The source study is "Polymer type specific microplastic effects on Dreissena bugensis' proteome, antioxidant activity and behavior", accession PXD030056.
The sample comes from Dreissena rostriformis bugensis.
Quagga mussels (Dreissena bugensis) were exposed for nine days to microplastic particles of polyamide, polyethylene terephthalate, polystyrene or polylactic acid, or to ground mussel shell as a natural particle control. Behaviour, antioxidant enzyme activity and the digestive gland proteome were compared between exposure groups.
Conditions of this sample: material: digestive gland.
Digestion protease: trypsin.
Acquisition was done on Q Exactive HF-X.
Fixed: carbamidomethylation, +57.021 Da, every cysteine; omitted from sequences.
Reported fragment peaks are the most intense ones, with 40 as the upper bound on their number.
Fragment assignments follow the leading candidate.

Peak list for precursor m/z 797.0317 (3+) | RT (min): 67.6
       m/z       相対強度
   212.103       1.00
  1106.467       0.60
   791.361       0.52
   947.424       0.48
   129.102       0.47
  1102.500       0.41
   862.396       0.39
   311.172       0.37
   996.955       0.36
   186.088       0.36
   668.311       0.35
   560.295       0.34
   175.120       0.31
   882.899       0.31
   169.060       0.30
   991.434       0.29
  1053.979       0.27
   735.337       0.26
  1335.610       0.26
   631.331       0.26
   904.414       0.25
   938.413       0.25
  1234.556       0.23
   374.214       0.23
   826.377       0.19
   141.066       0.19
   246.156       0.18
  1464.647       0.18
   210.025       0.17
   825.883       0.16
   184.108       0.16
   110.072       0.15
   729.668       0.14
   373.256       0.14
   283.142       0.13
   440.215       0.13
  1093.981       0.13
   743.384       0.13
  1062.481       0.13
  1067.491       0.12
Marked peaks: none
Best candidate: not identified
Measured neutral mass: 2388.073 Da